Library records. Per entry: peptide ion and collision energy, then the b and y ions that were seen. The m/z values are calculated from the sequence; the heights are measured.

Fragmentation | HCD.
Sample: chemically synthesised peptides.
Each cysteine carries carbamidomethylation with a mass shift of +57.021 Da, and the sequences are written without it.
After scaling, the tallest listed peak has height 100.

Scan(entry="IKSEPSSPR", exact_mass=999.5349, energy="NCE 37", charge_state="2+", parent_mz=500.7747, mz=np.array([175.119,242.186,272.172,329.218,359.204,444.233,446.236,458.261,543.289,672.331,759.363,887.458]), intensity=np.array([4,12,4,5,2,20,3,3,96,15,100,7]), label=["y1+","b2+","y2+","b3+","y3+","y8++","y4+","b4+","y5+","y6+","y7+","y8+"])

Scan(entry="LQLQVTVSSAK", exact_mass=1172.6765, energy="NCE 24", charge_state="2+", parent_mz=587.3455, mz=np.array([147.113,218.150,242.150,305.182,355.234,392.214,410.232,466.774,483.293,491.282,530.803,582.361,592.330,683.409,691.398,782.477,819.457,932.541,1060.600]), intensity=np.array([4,2,79,3,13,7,1,7,5,4,7,5,19,1,25,1,32,100,2]), label=["y1+","y2+","b2+","y3+","b3+","y4+","y8++","y9++","b4+","y5+","y10++","b5+","y6+","b6+","y7+","b7+","y8+","y9+","y10+"])

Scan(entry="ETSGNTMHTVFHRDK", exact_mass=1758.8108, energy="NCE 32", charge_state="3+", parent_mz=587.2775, mz=np.array([147.113,231.098,262.140,278.154,351.688,401.222,418.241,451.746,520.275,555.300,585.795,636.319,693.341,702.368,721.852,765.368,801.437,807.360,815.891,902.484,1039.543]), intensity=np.array([9,8,2,3,5,1,8,4,21,18,18,30,23,29,47,100,14,8,11,21,10]), label=["y1+","b2+","y2+","y4++","y5++","y6++","y3+","y7++","y8++","y4+","y9++","y10++","y11++","y5+","y12++","y13++","y6+","b14++","y14++","y7+","y8+"])

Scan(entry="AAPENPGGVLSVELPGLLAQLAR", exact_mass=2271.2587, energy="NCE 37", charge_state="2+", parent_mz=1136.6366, mz=np.array([175.119,487.299,558.336,671.420,938.578,1051.662,1180.705,1279.773,1366.805,1479.889,1578.958,1635.979,1693.001,1790.053]), intensity=np.array([15,6,10,9,100,44,53,31,70,63,7,17,13,44]), label=["y1+","y4+","y5+","y6+","y9+","y10+","y11+","y12+","y13+","y14+","y15+","y16+","y17+","y18+"])

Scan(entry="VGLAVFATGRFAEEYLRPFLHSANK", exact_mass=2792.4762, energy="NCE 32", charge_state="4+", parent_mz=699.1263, mz=np.array([131.081,147.113,157.097,261.156,270.181,332.193,341.218,419.225,440.287,535.299,556.284,660.359,673.372,679.022,712.704,736.383,737.894,785.406,802.415,818.429,842.108,879.803,898.810,913.489]), intensity=np.array([6,33,30,31,61,14,51,22,9,5,10,6,17,6,11,42,7,100,6,84,77,25,73,9]), label=["y2++","y1+","b2+","y2+","b3+","y3+","b4+","y4+","b5+","y9++","y5+","b13++","y11++","y17+++","y18+++","y19+++","y12++","y20+++","y13++","y21+++","y22+++","y23+++","y24+++","y8+"])